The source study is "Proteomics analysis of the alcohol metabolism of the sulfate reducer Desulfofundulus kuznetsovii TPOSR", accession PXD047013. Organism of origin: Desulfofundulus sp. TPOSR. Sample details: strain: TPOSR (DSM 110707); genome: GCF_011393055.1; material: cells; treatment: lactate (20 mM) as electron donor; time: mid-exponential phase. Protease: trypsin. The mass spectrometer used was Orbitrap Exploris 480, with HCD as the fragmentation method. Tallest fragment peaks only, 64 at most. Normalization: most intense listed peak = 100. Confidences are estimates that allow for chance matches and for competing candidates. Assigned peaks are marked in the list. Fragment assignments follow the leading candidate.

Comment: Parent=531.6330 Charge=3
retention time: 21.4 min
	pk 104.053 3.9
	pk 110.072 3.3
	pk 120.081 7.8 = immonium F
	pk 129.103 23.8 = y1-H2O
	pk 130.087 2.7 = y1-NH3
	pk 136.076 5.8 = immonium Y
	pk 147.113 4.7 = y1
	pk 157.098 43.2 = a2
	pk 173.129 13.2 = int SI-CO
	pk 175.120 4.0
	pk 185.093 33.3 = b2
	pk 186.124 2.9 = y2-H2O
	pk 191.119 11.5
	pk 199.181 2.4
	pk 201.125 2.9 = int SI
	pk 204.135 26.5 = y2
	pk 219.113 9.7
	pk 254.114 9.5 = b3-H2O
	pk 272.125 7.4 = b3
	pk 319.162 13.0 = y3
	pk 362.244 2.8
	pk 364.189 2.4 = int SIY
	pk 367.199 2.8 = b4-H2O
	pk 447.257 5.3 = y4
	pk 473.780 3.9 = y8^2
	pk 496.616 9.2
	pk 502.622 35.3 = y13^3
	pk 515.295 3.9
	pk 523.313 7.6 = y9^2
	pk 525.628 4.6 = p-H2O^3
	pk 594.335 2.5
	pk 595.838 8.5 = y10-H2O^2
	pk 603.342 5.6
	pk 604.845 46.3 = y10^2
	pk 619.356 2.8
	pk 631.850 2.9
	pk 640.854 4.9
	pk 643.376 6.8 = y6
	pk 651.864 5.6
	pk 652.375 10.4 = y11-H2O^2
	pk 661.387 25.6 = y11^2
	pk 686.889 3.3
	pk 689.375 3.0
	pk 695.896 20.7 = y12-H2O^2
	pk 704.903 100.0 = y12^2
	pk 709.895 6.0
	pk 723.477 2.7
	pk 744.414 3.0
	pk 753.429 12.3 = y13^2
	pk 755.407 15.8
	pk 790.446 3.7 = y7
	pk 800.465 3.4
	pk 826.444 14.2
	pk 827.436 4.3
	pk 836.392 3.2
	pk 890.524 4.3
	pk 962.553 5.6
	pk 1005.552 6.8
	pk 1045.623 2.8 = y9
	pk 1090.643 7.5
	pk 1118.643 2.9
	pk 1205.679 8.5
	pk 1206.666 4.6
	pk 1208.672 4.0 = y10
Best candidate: SPSIYVRFPVKDGK
Chance of being right: 0.99
Monoisotopic mass: 1591.8722 Da
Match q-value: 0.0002
Precursor neutral mass: 1591.877 Da
Residues the ladder does not order: P9-V10